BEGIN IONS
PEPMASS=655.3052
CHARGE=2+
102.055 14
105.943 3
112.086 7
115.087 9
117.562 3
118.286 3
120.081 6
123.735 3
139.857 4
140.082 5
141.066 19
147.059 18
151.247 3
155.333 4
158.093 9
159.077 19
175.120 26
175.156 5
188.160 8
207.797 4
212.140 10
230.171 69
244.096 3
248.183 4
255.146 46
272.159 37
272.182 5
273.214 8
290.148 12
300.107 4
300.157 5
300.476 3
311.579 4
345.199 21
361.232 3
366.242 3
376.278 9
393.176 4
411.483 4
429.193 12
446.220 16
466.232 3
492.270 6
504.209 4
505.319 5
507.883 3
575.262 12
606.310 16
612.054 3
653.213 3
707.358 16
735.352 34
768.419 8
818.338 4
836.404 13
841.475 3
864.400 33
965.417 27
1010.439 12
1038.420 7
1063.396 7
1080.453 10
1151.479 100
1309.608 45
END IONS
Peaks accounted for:
- y1, 175.120
- y3, 446.220
- y4, 575.262
- y7, 965.417
- b1, 345.199
- b2, 492.270
- b3, 606.310
- b4, 735.352
- b5, 864.400
- y1-NH3, 158.093
- y2-NH3, 255.146
- y3-NH3, 429.193
- a4, 707.358
- a5, 836.404
- p, 1309.608
- imm(E), 102.055
- imm(R-NH3), 112.086
- imm(F), 120.081
- tag ion, 230.171
Peptide candidates:
1. (+229.16)-DFNEEC(+71.04)PR (prob. 0.99)
Modified residues: a TMT 6/10/11-plex tag on the N-terminus and propionamide on C6
Molecular formula: C52[13C]4H85N14[15N]O19S
Calculated monoisotopic mass: 1308.5971 Da
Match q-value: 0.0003
Source protein: Scaffold protein ILK (Ilk, O55222)
Observed mass: 1308.596 Da
Order not shown by the fragments: C6-P7

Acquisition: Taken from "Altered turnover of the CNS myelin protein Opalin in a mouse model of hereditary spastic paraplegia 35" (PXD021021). The biological source of the sample is Mus musculus. Recorded for this sample: material: brain myelin; mixed conditions: wild type and FA2H knockout at 6, 13 and 17 months. The proteins were cleaved with trypsin. Spectrometer: LTQ Orbitrap Velos. Fragment m/z values are singly charged equivalents where a charge could be assigned, and as recorded otherwise.